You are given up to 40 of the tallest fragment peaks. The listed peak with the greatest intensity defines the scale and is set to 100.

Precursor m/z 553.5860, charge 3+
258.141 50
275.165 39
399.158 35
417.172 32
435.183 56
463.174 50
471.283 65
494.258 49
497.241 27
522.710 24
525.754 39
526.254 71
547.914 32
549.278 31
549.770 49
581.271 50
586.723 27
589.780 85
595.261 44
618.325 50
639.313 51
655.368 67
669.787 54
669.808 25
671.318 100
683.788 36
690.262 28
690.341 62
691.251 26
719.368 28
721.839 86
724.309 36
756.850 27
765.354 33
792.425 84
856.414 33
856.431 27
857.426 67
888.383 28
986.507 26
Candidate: ESTYQGHHTM(+15.99)PVQK (99%)
Formula: C70H107N21O24S
Theoretical neutral mass: 1657.7519 Da
Precursor mass error: -9.4 ppm
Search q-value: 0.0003
Residues whose order the peaks leave open: P11-V12, Q13-K14
Interpreted peaks:
671.318 y11++
721.839 y12++
589.780 y10++
792.425 y7-CH4SO
655.368 y6-CH4SO
471.283 y4
639.313 y11-CH4SO++
618.325 y5
581.271 y10-NH3++
463.174 b4-H2O
258.141 y2-NH3
275.165 y2
525.754 y9++
683.788 b12-H2O++
765.354 y13++
547.914 p-NH3+++
719.368 y6
856.431 y7
497.241 y8++
756.850 y13-NH3++
986.507 y9-CH4SO

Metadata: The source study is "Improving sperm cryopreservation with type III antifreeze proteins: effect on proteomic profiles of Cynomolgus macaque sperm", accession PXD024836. The digest was prepared with trypsin. Instrument for these spectra: timsTOF Pro.